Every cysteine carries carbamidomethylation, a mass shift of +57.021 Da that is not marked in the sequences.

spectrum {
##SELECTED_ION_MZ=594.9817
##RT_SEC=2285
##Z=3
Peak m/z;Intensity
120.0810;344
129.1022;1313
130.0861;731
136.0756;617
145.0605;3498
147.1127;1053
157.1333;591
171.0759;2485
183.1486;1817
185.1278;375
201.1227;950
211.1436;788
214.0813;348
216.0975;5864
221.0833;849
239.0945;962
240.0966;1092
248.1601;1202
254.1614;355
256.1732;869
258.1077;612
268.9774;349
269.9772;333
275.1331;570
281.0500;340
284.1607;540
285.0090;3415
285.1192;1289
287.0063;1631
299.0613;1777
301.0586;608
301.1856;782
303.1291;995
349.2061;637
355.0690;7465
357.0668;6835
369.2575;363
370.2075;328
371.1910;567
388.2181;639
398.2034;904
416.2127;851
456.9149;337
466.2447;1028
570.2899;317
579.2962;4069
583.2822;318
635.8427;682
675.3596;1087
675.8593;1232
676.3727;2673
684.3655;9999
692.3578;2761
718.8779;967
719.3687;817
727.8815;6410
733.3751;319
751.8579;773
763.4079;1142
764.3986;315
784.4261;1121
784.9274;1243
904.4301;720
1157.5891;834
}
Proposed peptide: SGALSPLPRPN[Deamidated]GTANTTK
Confidence: 99%
PTMs: deamidation on N11
Formula: C75H127N23O27
Precursor mass error: -2.2 ppm
Share of listed intensity explained: 58%
Backbone bonds with an ion: 11 of 17
Protein match: AMMECR1-like protein (AMMECR1L, Q6DCA0)
Position in protein: 83-100
Taxon: Homo sapiens
Precursor neutral mass: 1781.923 Da
Fragment ions:
- y1-H2O, 129.1022
- y1-NH3, 130.0861
- b2, 145.0605
- y1, 147.1127
- int AL-CO, 157.1333
- int PL-CO, 183.1486
- int AL, 185.1278
- int LS, 201.1227
- int PL, 211.1436
- b3, 216.0975
- y2, 248.1601
- int PR, 254.1614
- y3, 349.2061
- a5, 388.2181
- b5-H2O, 398.2034
- b5, 416.2127
- y11-H2O++, 570.2899
- y11++, 579.2962
- y12++, 635.8427
- y13-H2O++, 675.3596
- y13-NH3++, 675.8593
- int PLPRPN[Deamidated], 676.3727
- y13++, 684.3655
- y7, 692.3578
- y14-H2O++, 718.8779
- y14-NH3++, 719.3687
- y14++, 727.8815
- y15++, 784.4261
- y15++ 13C, 784.9274
- y9, 904.4301
- y11, 1157.5891

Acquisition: Organism: Homo sapiens. Fragmented using HCD.